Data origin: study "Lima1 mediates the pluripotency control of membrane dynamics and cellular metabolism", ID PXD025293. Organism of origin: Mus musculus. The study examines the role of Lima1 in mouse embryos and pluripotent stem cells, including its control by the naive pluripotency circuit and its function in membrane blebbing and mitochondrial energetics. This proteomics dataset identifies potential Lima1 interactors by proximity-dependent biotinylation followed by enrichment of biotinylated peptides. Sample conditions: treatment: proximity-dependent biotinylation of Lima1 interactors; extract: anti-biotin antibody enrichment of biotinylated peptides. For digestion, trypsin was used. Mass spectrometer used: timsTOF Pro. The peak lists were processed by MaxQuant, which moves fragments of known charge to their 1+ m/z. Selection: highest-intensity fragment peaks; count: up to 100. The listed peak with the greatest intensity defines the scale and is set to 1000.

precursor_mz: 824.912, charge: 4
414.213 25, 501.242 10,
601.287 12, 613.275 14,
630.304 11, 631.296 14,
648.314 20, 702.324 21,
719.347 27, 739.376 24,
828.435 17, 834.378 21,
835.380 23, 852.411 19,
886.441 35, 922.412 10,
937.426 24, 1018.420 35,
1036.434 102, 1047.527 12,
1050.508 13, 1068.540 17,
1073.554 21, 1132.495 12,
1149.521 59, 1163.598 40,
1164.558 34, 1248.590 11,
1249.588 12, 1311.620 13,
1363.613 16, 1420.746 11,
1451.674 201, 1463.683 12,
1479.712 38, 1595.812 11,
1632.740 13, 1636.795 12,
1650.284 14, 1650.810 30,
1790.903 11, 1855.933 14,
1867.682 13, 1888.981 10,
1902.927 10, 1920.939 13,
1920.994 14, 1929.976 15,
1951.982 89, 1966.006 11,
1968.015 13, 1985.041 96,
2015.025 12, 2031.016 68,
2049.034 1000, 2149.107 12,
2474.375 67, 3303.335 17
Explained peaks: 414.213 b_3+ | 501.242 b_4+ | 630.304 b_5-H2O+ | 648.314 b_5+ | 702.324 b_6-NH3+ | 719.347 b_6+ | 834.378 b_7+ | 835.380 y_7-NH3+ | 852.411 y_7+ | 1018.420 b_9-H2O+ | 1036.434 b_9+ | 1132.495 b_10-NH3+ | 1149.521 b_10+ | 1163.598 y_10+ | 1248.590 b_11+ | 1249.588 b_11+ isotope | 1595.812 y_13+ | 1951.982 y_17+ | 1985.041 y_18-CH4SO+ | 2031.016 y_18-H2O+ | 2049.034 y_18+
Peptide candidates:
  QWVSFADSDIVPPASTWVFPTLGIM(+15.99)HHNK (confidence 0.90)
Theoretical neutral mass: 3295.6125 Da
Explained intensity: 67%
Backbone bonds with an ion: 12 of 28
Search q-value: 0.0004
Protein match: Elongation factor 1-gamma (Eef1g, Q9D8N0)
Residues: 97-125
Measured neutral mass: 3295.619 Da
Residues the ladder does not order: Q1-V3, S8-D9, P13-T16, W17-F19, P20-L22, G23-K29